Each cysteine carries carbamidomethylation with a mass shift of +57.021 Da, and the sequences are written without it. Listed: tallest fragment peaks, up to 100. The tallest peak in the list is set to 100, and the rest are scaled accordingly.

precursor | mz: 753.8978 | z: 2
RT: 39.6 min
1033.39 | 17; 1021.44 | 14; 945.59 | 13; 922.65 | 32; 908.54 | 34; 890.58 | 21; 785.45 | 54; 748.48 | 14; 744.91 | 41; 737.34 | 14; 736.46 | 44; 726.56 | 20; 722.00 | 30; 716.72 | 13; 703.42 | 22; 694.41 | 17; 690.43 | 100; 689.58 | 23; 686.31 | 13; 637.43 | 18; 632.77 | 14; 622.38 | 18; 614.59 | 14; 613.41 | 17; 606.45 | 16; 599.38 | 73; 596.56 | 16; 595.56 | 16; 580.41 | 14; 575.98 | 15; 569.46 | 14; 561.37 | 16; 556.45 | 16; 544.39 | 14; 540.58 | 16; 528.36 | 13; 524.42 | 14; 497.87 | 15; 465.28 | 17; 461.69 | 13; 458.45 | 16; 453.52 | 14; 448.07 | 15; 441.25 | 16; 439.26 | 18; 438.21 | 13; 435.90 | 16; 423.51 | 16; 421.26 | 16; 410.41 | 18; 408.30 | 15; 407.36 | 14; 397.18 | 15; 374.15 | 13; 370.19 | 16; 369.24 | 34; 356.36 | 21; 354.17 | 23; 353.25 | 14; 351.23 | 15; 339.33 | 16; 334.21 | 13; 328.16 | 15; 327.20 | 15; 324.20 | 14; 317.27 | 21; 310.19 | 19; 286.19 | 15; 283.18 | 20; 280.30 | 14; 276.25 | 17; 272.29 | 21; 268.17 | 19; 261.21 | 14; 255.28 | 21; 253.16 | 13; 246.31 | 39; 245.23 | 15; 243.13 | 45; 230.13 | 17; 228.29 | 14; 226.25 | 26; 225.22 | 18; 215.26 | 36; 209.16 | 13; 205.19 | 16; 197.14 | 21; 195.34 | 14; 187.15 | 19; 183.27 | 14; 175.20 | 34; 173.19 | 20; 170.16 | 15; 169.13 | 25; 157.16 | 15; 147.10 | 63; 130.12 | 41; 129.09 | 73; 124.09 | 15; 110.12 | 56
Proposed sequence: ELLTQHGEPGQAVK [almost certain]
Molecular formula: C65H107N19O22; Error: -1.8 ppm; Share of listed intensity explained: 31%; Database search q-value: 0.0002; Precursor neutral mass: 1505.781 Da; Stretches of unproven order: T4-Q5, G7-E8, P9-Q11
Explained peaks: 599.38 is y6+, 129.09 is y1-H2O+, 147.10 is y1+, 110.12 is imm(H), 785.45 is y8+, 243.13 is b2+, 744.91 is parent-H2O++, 246.31 is y2+, 215.26 is a2+, 908.54 is b8+, 922.65 is y9+, 689.58 is y13++, 356.36 is b3+, 317.27 is y3+, 439.26 is b4-H2O+, 225.22 is b2-H2O+, 694.41 is a6+, 328.16 is a3+

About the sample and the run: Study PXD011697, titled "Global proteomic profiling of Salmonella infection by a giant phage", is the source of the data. Sample species: Salmonella phage SPN3US. Sample details: material: cells; medium: M9CA medium with glucose. Enzyme used for proteolysis: trypsin. Acquisition was done on Orbitrap Fusion Lumos. The fragment scans are low resolution (about ±0.5 m/z).